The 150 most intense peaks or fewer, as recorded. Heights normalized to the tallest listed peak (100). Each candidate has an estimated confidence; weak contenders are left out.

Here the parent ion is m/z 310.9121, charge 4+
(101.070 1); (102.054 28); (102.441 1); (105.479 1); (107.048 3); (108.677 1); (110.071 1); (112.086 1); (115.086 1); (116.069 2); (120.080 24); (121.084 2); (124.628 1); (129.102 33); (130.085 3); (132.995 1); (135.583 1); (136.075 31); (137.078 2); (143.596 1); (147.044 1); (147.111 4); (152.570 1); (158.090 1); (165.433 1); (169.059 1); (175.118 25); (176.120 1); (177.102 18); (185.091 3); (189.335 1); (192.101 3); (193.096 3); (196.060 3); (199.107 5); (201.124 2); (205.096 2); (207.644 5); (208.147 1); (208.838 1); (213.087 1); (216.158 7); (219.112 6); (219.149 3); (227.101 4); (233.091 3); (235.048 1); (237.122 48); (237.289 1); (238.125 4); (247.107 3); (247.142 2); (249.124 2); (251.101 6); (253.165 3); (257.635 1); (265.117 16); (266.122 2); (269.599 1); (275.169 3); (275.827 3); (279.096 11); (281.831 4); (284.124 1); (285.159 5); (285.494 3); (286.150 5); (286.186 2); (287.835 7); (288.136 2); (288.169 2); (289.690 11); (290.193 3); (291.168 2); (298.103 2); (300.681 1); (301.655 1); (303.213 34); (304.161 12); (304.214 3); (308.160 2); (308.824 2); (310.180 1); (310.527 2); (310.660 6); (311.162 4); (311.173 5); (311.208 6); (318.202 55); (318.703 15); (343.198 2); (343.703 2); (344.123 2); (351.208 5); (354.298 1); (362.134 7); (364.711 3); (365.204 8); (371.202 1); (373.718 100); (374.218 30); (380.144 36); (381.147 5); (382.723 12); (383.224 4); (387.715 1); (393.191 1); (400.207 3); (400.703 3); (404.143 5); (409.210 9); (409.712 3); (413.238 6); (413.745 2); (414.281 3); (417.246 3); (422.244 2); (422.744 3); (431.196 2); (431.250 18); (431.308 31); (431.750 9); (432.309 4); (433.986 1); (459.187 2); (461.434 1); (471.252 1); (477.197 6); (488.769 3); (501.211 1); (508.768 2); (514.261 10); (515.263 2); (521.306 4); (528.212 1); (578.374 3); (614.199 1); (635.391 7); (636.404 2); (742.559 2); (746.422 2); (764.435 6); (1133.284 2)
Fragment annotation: 175.118 is y1 +R | 303.213 is y2 +K | 431.308 is y3 +K | 216.158 is y3++ | 578.374 is y4 +F | 289.690 is y4++ | 635.391 is y5 +G | 318.202 is y5++ | 764.435 is y6 +E | 382.723 is y6++ | 431.250 is y7++ +P | 287.835 is y7+++ | 265.117 is b2 +TY | 380.144 is b3 +D | 477.197 is b4 +P | 158.090 is y1-NH3 | 286.186 is y2-NH3 | 143.596 is y2-NH3++ | 414.281 is y3-NH3 | 207.644 is y3-NH3++ | 746.422 is y6-H2O | 373.718 is y6-H2O++ | 422.244 is y7-H2O++ | 247.107 is b2-H2O | 362.134 is b3-H2O | 459.187 is b4-H2O | 237.122 is a2 | 177.102 is internal-GF-CO | 185.091 is internal-DP-CO | 199.107 is internal-PE-CO | 205.096 is internal-GF | 213.087 is internal-DP | 227.101 is internal-PE | 251.101 is internal-YD-CO | 279.096 is internal-YD | 284.124 is internal-PEG | 102.054 is immonium E | 112.086 is immonium R-NH3 | 120.080 is immonium F | 136.075 is immonium Y | 121.084 is immonium F iso1 | 137.078 is immonium Y iso1 | 176.120 is y1 iso1 | 208.147 is y3-NH3++ iso1 | 238.125 is a2 iso1 | 266.122 is b2 iso1 | 288.169 is y7+++ iso1 | 290.193 is y4++ iso1 | 304.214 is y2 iso1 | 318.703 is y5++ iso1 | 374.218 is y6-H2O++ iso1 | 381.147 is b3 iso1 | 383.224 is y6++ iso1 | 431.750 is y7++ iso1 | 432.309 is y3 iso1
Proposed sequence: TYDPEGFKKR (confident)
PTMs: none | Formula: C56H85N15O17 | Matched intensity: 72% | Cleavages seen: 8 of 9

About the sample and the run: The sample was taken from Homo sapiens. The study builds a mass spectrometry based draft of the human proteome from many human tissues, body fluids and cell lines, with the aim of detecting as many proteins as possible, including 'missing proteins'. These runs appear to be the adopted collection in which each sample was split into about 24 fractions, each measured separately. Enzymatic digestion was performed using trypsin. Tandem mass spectra were obtained by HCD.